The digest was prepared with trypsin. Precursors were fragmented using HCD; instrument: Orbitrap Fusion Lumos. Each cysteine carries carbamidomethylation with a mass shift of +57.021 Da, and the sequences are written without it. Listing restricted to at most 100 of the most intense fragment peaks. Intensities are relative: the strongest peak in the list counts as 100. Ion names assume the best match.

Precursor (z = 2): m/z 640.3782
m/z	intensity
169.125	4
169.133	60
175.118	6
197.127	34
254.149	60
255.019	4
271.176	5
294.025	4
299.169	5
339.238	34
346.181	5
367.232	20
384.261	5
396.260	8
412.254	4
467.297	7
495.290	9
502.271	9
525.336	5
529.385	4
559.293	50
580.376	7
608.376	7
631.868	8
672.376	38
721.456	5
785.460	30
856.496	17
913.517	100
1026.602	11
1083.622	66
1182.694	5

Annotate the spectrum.
169.133,a2
175.118,y1
197.127,b2
254.149,b3
299.169,int(GIGA)
339.238,a4
346.181,y3
367.232,b4
467.297,a6
495.290,b6
502.271,y5
559.293,y6
580.376,a7
608.376,b7
631.868,prec-NH3^2
672.376,y7
721.456,b8
785.460,y8
856.496,y9
913.517,y10
1026.602,y11
1083.622,y12
1182.694,y13

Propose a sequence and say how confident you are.
PVGIGALIGGVGNR
Est. probability: 99%

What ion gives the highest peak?
The annotation at m/z 913.517 is y10, which stands for the last 10 residues (GALIGGVGNR), charge 1+.

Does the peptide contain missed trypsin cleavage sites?
No.

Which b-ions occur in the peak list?
b2, b3, b4, b6, b7 and b8.